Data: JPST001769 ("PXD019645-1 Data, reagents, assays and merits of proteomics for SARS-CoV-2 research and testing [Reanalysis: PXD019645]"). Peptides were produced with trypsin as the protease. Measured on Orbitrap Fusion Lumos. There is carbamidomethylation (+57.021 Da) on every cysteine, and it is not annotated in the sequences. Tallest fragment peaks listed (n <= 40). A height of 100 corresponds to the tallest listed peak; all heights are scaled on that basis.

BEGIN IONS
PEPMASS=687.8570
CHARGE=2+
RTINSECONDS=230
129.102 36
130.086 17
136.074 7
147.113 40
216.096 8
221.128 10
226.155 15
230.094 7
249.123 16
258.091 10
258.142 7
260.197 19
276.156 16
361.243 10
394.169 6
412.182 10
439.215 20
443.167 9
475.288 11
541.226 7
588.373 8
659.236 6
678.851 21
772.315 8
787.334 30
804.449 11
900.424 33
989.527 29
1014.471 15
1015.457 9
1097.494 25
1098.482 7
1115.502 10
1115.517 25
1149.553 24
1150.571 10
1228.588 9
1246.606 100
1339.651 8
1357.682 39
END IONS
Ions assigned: y1 +K 147.113, y2 +L 260.197, y3 +T 361.243, y4 +N 475.288, y5 +I 588.373, y7 +SE 804.449, y9 +GQ 989.527, y10 +C 1149.553, y11 +P 1246.606, b2 +KP 226.155, b7 787.334, b7^2 394.169, b8 +I 900.424, b9 +N 1014.471, b10 +T 1115.517, b11 +L 1228.588, y1-H2O 129.102, y1-NH3 130.086, b10-H2O 1097.494, b10-NH3 1098.482, precursor-H2O^2 678.851, int(QS) 216.096, int(PC-CO) 230.094, int(PC) 258.091
Top candidate: KPCGQSEINTLK
Probability: 99%
Modifications: only the fixed ones
Theoretical neutral mass: 1373.6973 Da
Intensity explained: 73%
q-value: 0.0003
Neutral mass: 1373.699 Da
Order not shown by the fragments: G4-Q5, S6-E7